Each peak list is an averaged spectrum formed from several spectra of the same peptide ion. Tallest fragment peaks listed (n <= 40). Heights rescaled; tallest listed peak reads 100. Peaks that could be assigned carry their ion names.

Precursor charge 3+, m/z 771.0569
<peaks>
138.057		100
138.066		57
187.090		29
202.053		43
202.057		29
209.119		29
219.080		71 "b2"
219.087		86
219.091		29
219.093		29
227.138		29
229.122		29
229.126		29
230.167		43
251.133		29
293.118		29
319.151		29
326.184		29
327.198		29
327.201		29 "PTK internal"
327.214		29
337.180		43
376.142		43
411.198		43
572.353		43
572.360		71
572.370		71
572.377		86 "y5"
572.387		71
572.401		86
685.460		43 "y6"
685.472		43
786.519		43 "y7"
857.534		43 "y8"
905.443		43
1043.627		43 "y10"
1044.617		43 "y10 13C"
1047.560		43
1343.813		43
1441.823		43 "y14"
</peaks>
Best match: AM[+15.9949]MDEYLVGEIDAATIPTKVK
Certainty: probable, 90%
Alternative assignments: none close
Molecular formula: C101H167N23O34S2
Calculated monoisotopic mass: 2310.1487 Da
Explained intensity: 24%
Bond coverage: 7 of 20
Stretches of unproven order: A1-M2, M3-L7, V8-I11, D12-A13, P17-K21

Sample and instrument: In terms of species, the sample is from Zea mays. Ions fragmented via CID.